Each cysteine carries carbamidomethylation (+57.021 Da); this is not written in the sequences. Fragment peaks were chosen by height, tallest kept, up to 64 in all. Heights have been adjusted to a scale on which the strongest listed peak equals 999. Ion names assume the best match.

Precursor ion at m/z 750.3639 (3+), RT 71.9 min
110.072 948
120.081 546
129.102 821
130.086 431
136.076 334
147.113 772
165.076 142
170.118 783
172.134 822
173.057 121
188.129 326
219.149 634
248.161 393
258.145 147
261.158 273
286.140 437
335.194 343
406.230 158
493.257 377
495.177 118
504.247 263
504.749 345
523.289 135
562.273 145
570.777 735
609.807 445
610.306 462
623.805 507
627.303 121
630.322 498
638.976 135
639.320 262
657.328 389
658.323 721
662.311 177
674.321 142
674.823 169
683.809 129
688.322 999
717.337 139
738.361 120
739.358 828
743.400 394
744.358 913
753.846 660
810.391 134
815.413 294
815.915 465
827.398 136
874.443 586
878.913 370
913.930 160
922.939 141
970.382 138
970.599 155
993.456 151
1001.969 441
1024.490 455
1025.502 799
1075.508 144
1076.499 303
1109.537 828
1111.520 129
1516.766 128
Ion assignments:
- 147.11: y1 +K
- 248.16: y2 +T
- 335.19: y3 +S
- 406.23: y4 +A
- 493.26: y5 +S
- 630.32: y6 +H
- 743.40: y7 +I
- 874.44: y8 +M
- 570.78: y10++ +HE
- 1001.97: y18++
- 1075.51: y19++ +F
- 717.34: y19+++
- 1109.54: b10
- 623.81: b11++ +H
- 688.32: b12++ +E
- 753.85: b13++ +M
- 810.39: b14++ +I
- 878.91: b15++ +H
- 129.10: y1-H2O
- 130.09: y1-NH3
- 562.27: y10-NH3++
- 993.46: y18-NH3++
- 913.93: b16-NH3++
- 219.15: a2
- 744.36: precursor-H2O+++
- 173.06: internal-GD
- 110.07: H immonium
- 120.08: F immonium
- 136.08: Y immonium
Proposed sequence: VFGYRSVQGDHEMIHSASTK
ID confidence: 99%
Modifications: none
Bonds covered: 12 of 19
Measured neutral mass: 2248.070 Da
Order taken from the database: G3-D10

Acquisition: The sample derives from Homo sapiens. Cleavage enzyme: trypsin. The peptide ions were fragmented by HCD.